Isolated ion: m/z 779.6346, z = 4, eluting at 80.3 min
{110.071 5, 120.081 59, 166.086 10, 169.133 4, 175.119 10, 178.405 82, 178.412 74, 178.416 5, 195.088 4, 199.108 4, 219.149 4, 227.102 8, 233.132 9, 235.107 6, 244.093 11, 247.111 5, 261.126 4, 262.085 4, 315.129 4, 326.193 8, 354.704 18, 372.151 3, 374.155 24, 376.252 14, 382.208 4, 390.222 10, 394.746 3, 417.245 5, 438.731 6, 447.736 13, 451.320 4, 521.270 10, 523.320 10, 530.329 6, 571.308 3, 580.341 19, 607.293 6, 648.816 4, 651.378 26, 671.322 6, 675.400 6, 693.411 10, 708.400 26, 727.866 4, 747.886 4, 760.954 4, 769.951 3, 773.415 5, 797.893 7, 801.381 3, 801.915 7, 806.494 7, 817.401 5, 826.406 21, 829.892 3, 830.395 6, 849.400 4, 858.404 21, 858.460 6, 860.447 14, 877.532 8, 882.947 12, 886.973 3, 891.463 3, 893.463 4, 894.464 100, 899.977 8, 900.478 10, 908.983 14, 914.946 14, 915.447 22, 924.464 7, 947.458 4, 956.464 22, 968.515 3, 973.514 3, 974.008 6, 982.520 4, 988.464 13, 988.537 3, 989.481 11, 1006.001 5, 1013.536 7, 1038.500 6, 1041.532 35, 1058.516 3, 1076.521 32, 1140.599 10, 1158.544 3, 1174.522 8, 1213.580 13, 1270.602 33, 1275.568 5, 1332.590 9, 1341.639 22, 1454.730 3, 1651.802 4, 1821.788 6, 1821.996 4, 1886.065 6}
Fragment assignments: 110.071 -> immonium H; 120.081 -> immonium F; 175.119 -> y1; 195.088 -> int(GH); 233.132 -> int(M[Oxidation]L-CO); 244.093 -> int(GAD); 247.111 -> int(VM[Oxidation]); 261.126 -> int(M[Oxidation]L); 262.085 -> int(GGM[Oxidation]); 315.129 -> int(AGAD); 376.252 -> b1; 417.245 -> y3; 523.320 -> b2; 530.329 -> y4; 580.341 -> b3; 607.293 -> y11²⁺; 651.378 -> b4; 671.322 -> y13²⁺; 708.400 -> b5; 727.866 -> y14²⁺; 773.415 -> y7; 797.893 -> y16-CH4SO²⁺; 801.381 -> y15²⁺; 826.406 -> y17-CH4SO²⁺; 829.892 -> y16²⁺; 830.395 -> y16²⁺+i; 849.400 -> y17-H2O²⁺; 858.404 -> y17²⁺; 860.447 -> y8; 882.947 -> y18-CH4SO²⁺; 894.464 -> b7; 914.946 -> y18²⁺; 915.447 -> y18²⁺+i; 956.464 -> y19-CH4SO²⁺; 988.464 -> y19²⁺; 989.481 -> y9; 1013.536 -> a8; 1041.532 -> b8; 1058.516 -> y10-H2O; 1076.521 -> y10; 1140.599 -> b9; 1213.580 -> y11; 1270.602 -> y12; 1341.639 -> y13; 1454.730 -> y14; 1651.802 -> y17-CH4SO
Candidates:
1. [TMTpro]-AFGAGADFVM[Oxidation]LGGM[Oxidation]LAGHSESGGELIER [high, 99%]
PTMs: a TMTpro tag on the N-terminus, oxidation on M10 and oxidation on M14; Monoisotopic mass: 3114.5075 Da; Mass error: +0.6 ppm; Explained intensity: 58%; Backbone bonds with an ion: 23 of 27; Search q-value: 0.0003; Protein match: GMP reductase 2 (GMPR2, Q9P2T1); Order taken from the database: A6-D7, G22-E24, I26-E27

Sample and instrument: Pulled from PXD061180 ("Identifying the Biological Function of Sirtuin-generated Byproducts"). This one is from Homo sapiens. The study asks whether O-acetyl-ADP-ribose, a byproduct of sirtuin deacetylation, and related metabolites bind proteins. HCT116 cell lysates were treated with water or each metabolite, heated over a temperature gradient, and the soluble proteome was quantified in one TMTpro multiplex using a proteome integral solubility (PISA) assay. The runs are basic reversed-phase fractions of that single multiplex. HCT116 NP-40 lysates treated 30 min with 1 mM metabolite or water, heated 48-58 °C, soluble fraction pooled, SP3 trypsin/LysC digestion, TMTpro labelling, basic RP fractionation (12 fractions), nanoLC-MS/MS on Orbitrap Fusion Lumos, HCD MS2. Sample conditions: strain: HCT116; material: cell lysate; extract: soluble fraction after 48-58 °C heat gradient; multiplexed treatments: water control, O-acetyl-ADP-ribose, ADP-ribose, nicotinamide, NAD, AMP (1 mM each). Proteins were subjected to digestion with trypsin. Spectra were recorded on Orbitrap Fusion Lumos using HCD fragmentation.